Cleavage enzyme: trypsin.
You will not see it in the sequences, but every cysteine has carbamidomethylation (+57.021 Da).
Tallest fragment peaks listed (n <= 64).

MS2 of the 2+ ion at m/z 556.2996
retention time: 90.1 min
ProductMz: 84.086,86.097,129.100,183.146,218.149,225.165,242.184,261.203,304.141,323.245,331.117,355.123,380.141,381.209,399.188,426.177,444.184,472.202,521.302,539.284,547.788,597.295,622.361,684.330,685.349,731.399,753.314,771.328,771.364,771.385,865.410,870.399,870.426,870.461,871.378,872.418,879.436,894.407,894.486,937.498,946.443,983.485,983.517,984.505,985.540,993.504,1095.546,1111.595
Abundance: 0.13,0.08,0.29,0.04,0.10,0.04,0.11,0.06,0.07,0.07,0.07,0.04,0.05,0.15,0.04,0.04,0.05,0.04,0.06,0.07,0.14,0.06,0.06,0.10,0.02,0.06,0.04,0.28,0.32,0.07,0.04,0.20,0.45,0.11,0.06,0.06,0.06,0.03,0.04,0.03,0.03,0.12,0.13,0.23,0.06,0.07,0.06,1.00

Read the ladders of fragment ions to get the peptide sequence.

The uncharged mass of the precursor at m/z 556.2996 (2+) is 1110.585 Da.

We read the y series from the C-terminus, starting from water plus a proton (19.018):
y2 218.149: +199.131 = a gap that could be A + K
y3 381.209: +163.060 = Y
y5 597.295: +216.086 = a gap that could be D + T, or E + S
y6 684.330: +87.035 = S
y7 771.364: +87.034 = S
y8 870.426: +99.062 = V
y9 983.517: +113.091 = L/I
Gap from the last y ion to MH+: 128.07 = K

The b-ion series, read from the N-terminus, with a start of 1.007 (one proton):
b2 242.184: +241.177 = a gap that could be K + L/I
b ion 731.399: +489.215 = a gap that this step does not resolve
End of the b ladder to MH+ - H2O: 362.18 = a gap that this step does not resolve

These steps get as far as KLVSS<gap 216.086>Y<gap 199.131>, leaving the gaps open. L = Leu or Ile.

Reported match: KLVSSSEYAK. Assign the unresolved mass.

- SE: calculated 216.075, observed 216.086
- AK: calculated 199.132, observed 199.131
Total: 1110.592 Da calculated, 1110.585 Da from the precursor.

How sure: 99%
Annotated peaks:
mz,ion
218.149,y2 +AK
381.209,y3 +Y
597.295,y5 +SE
684.330,y6 +S
771.364,y7 +S
870.426,y8 +V
983.517,y9 +L
242.184,b2 +KL
731.399,b7
225.165,b2-NH3
323.245,b3-H2O
547.788,parent-NH3++
86.097,Imm-L/I